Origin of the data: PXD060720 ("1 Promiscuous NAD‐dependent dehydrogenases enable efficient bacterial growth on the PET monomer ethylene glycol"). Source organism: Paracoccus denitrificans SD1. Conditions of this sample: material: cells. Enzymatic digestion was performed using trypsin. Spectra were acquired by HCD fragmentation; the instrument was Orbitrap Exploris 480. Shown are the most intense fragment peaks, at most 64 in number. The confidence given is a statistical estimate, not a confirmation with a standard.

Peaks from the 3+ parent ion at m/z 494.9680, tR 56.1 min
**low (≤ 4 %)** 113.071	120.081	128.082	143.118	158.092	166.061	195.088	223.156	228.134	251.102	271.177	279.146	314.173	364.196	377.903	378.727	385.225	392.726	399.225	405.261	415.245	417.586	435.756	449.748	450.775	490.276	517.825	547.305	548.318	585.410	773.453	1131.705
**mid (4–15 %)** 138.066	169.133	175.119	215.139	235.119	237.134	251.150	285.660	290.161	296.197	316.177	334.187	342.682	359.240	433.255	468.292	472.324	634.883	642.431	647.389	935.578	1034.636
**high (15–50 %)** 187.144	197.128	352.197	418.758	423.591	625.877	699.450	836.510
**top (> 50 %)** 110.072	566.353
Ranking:
* TLHPVVHGGLLALR: 99%
Elemental formula: C68H115N21O16; Intensity explained: 83%; Bond coverage: 11 of 13; Taxon: Paracoccus denitrificans; Neutral mass: 1481.882 Da; Stretches of unproven order: T1-L2, A12-L13
Peak annotations: 110.072 (immonium H), 566.353 (y11++), 699.450 (y7+), 187.144 (a2+), 418.758 (y8++), 423.591 (y12+++), 352.197 (b3+), 836.510 (y8+), 197.128 (b2-H2O+), 468.292 (y9++), 935.578 (y9+), 175.119 (y1+), 642.431 (y6+), 433.255 (internal HPVV), 472.324 (y4+), 235.119 (internal HP), 334.187 (b3-H2O+), 634.883 (y12++), 359.240 (y3+), 296.197 (internal PVV), 647.389 (b6+), 251.150 (internal LH), 215.139 (b2+), 237.134 (internal VH), 585.410 (y5+), 517.825 (y10++), 228.134 (internal GGL), 392.726 (b7++), 1131.705 (y11+), 449.748 (b9++), 548.318 (b5+), 195.088 (internal HG), 223.156 (internal LH-CO), 377.903 (y11+++), 271.177 (y2-NH3+), 490.276 (internal PVVHG), 158.092 (y1-NH3+)